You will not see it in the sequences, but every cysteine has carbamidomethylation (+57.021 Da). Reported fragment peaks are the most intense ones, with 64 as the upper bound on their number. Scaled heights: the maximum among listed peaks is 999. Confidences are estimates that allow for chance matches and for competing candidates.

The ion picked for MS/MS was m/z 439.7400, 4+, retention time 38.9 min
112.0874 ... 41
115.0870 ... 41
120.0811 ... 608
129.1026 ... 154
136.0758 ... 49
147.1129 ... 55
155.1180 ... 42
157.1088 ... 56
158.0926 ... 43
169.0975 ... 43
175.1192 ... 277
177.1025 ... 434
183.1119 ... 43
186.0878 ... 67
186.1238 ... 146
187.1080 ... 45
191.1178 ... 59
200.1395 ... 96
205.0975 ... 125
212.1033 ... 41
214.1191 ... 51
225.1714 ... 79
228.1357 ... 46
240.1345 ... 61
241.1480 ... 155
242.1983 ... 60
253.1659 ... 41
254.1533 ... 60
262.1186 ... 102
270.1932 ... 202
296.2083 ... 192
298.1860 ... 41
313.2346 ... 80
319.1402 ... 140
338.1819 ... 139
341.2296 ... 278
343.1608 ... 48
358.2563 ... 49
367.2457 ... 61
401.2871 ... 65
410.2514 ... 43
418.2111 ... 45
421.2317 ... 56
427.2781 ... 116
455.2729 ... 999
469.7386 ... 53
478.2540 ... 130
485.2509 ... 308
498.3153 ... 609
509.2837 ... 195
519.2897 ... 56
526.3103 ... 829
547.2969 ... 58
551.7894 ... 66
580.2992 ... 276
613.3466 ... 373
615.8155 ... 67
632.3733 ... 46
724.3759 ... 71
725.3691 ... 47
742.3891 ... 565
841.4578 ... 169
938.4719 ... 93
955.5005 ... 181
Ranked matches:
  RLANAAGFNVEKFYR (confident, 99%)
PTMs: none | Formula: C80H122N24O21 | Calculated monoisotopic mass: 1754.9216 Da | Error: +5.3 ppm | Neutral mass: 1754.931 Da
Peak annotations: 112.0874 Imm-R-NH3 | 120.0811 Imm-F | 136.0758 Imm-Y | 157.1088 y1-H2O | 158.0926 y1-NH3 | 175.1192 y1 | 177.1025 internal GF-CO | 186.0878 internal AN | 186.1238 internal NV-CO | 205.0975 internal GF | 214.1191 internal NV | 242.1983 a2 | 253.1659 b2-NH3 | 262.1186 internal FN | 270.1932 b2 | 313.2346 a3 | 319.1402 internal GFN | 338.1819 y2 | 341.2296 b3 | 343.1608 internal NVE | 418.2111 internal GFNV | 421.2317 y6^2 | 427.2781 a4 | 455.2729 b4 | 469.7386 y7-NH3^2 | 478.2540 y7^2 | 485.2509 y3 | 498.3153 a5 | 509.2837 b5-NH3 | 526.3103 b5 | 551.7894 y8^2 | 580.2992 y9^2 | 613.3466 y4 | 615.8155 y10^2 | 724.3759 y5-H2O | 725.3691 y5-NH3 | 742.3891 y5 | 841.4578 y6 | 938.4719 y7-NH3 | 955.5005 y7

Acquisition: The sample was taken from Homo sapiens. Protein digestion was performed with trypsin. Fragmentation technique: HCD.